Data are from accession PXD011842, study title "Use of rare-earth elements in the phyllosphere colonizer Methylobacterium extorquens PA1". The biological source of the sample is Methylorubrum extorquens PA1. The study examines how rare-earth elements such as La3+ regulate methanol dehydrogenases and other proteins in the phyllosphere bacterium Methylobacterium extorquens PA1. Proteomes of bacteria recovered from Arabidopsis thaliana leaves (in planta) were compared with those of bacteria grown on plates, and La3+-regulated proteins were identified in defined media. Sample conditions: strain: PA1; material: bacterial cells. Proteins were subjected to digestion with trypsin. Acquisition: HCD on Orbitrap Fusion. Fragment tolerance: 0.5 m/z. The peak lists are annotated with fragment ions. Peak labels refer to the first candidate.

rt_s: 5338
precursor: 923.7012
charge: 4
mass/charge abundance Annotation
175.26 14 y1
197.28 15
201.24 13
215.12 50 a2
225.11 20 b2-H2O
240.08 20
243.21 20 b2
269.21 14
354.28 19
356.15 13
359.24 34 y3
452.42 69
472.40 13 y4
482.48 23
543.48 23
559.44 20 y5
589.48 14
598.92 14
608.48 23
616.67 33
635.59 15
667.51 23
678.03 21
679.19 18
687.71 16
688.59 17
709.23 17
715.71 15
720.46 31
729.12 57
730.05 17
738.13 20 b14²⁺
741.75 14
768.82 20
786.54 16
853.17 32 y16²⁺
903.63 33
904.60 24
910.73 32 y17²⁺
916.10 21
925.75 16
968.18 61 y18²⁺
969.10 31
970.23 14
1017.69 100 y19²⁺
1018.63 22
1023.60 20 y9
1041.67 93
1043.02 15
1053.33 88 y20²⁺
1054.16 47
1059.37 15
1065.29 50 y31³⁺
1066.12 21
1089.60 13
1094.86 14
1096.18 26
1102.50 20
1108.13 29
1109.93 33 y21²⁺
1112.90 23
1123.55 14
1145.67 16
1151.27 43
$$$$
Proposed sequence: EIEQAGGVAKEFNTIAVDDGIAMGHDGMLYSLPSR, probability 0.99
PTMs: none
Precursor mass error: +2.7 ppm
Cleavages seen: 13 of 34
From protein: Dihydroxy-acid dehydratase (ilvD, A0AAX3WB59)
Protein's organism: Methylorubrum extorquens
Neutral mass: 3690.776 Da
Stretches of unproven order: E1-I2, E3-Q4, A5-T14, G20-D26, G27-Y30, P33-S34